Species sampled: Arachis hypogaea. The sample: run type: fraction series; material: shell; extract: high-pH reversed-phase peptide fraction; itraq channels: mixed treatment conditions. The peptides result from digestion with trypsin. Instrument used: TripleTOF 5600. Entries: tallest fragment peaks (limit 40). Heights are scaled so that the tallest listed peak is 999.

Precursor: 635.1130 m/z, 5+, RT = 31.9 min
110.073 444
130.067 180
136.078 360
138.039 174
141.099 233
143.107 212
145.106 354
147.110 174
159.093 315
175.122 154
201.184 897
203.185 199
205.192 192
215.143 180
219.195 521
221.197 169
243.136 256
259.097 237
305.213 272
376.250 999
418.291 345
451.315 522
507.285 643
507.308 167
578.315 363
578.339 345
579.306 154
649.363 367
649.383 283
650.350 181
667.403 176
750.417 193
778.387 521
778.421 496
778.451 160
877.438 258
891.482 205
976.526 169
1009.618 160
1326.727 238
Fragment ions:
tag ion: 305.213
b1: 376.250
y1: 451.315
b2: 507.285
b3: 578.339
b4: 649.363
a5: 750.417
b5: 778.421
b6: 891.482
y6: 1009.618
y9: 1326.727
Peptide matches: {"[+304.2054]-AMAAEIEVVDGPNDEGEMFTRPGK[+304.2054]": "90%"}
PTMs: an iTRAQ 8-plex tag on the N-terminus and an iTRAQ 8-plex tag on K24; Calculated mass: 3170.5838 Da; Intensity explained: 36%; Bonds covered: 9 of 23; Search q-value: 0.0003; Neutral mass: 3170.529 Da; Residues the ladder does not order: E7-E15, G16-M18, F19-G23